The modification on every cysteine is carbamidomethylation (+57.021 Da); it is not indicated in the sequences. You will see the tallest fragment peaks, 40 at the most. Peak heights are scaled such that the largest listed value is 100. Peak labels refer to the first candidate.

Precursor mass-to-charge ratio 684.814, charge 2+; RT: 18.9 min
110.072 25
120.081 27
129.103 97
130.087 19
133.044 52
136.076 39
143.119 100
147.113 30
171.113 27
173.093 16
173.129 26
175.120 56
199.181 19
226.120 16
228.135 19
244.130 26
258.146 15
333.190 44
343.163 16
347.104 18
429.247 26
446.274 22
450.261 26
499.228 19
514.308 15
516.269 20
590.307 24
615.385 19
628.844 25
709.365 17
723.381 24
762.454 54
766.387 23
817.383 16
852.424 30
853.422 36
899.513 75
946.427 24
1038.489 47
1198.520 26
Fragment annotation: 175.120 y1; 333.190 y3; 446.274 y4; 723.381 y6; 852.424 y7; 1038.489 y9; 1198.520 y10; 171.113 b2; 429.247 y4-NH3; 143.119 a2; 347.104 internal CGE; 133.044 immonium C(cam); 136.076 immonium Y
Top candidate: AVCGEENYIGTR
Confidence in the match: high, 99%
Modified residues: only the fixed ones
Molecular formula: C56H89N17O21S
Explained intensity: 41%
Cleavages seen: 7 of 11
Neutral mass: 1367.613 Da
Peptide ends: one end was not made by the enzyme

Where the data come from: Experimental condition: organism: mouse cecal microbiota; treatment: 100% U-13C glucose labelling; medium: deoxygenated M9 medium with 0.3 g/L sodium thioglycolate; setting: anaerobic incubation. Enzyme used for proteolysis: trypsin. Spectra were recorded on Orbitrap Fusion Lumos using HCD fragmentation.